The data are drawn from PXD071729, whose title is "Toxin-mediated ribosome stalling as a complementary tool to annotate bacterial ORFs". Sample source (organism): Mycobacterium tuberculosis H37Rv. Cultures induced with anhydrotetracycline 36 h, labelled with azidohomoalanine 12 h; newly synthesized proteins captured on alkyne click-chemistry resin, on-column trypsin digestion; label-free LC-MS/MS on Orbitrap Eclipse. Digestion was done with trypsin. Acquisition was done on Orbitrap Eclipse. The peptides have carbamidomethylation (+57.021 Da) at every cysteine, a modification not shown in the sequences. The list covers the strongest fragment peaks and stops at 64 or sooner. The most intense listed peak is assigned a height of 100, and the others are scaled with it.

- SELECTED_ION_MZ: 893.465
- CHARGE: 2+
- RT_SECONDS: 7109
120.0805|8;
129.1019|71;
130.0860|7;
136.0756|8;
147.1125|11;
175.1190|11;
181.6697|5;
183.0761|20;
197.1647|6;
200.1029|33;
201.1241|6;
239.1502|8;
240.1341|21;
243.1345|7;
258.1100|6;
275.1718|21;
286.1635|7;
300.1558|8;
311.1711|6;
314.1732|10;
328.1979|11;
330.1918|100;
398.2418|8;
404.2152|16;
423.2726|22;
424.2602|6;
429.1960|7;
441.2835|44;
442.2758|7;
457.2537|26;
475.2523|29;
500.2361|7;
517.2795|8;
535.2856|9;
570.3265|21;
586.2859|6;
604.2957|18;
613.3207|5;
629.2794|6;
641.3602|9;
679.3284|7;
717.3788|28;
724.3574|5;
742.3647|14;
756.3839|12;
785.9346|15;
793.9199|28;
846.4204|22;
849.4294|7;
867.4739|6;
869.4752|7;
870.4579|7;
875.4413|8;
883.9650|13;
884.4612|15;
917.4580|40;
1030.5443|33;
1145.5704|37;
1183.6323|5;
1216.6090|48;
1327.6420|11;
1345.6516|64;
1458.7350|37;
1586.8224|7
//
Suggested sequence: AQKLEADLAELEAEGAK, firm, 99%
PTMs: none | Formula: C76H128N20O29 | Theoretical neutral mass: 1784.9156 Da | Explained intensity: 71% | Bond coverage: 14 of 16 | Protein match: DNA-directed RNA polymerase subunit beta' (rpoC, P9WGY7) | Organism: Mycobacterium tuberculosis
Peaks accounted for: 129.1019 = y1-H2O, 130.0860 = y1-NH3, 147.1125 = y1, 183.0761 = b2-NH3, 200.1029 = b2, 201.1241 = y2-NH3, 243.1345 = LE internal, 258.1100 = AEG internal, 275.1718 = y3, 300.1558 = ADL internal, 311.1711 = b3-NH3, 314.1732 = LEA internal, 328.1979 = b3, 404.2152 = y4, 423.2726 = b4-H2O, 424.2602 = b4-NH3, 429.1960 = LEAD internal, 441.2835 = b4, 475.2523 = y5, 535.2856 = b10++, 570.3265 = b5, 586.2859 = y6-H2O, 604.2957 = y6, 641.3602 = b6, 717.3788 = y7, 756.3839 = b7, 793.9199 = y15++, 846.4204 = y8, 849.4294 = y16-NH3++, 869.4752 = b8, 884.4612 = precursor-H2O++, 917.4580 = y9, 1030.5443 = y10, 1145.5704 = y11, 1216.6090 = y12, 1327.6420 = y13-H2O, 1345.6516 = y13, 1458.7350 = y14, 1586.8224 = y15